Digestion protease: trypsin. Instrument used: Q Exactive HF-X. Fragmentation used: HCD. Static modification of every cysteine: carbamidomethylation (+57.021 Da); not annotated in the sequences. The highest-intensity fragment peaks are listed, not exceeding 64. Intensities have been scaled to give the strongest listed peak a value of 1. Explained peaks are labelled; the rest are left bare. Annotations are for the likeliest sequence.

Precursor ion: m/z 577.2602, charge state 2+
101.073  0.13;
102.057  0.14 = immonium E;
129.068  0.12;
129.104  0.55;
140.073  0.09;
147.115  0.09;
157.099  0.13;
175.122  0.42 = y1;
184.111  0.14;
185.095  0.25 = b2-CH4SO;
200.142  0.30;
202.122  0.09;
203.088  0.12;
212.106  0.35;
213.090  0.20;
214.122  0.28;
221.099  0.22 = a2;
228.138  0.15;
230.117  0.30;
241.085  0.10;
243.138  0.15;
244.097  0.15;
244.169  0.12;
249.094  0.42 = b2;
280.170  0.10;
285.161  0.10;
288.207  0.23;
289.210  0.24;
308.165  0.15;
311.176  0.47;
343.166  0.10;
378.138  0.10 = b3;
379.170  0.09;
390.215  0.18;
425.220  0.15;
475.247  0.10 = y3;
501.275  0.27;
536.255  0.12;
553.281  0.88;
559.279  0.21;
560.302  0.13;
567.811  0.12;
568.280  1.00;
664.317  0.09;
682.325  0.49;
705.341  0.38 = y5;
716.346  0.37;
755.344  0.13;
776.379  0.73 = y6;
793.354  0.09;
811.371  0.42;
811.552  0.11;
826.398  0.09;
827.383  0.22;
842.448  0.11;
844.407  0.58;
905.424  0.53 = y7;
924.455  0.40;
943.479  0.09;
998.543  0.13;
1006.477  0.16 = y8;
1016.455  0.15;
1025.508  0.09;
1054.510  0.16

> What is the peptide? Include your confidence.
M(ox)TEAETNWR (very strong, 99%)

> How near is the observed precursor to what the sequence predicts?
The mass error is +16.3 ppm, as the calculated m/z is 577.2508.

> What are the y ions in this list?
y1, y3, y5, y6, y7 and y8.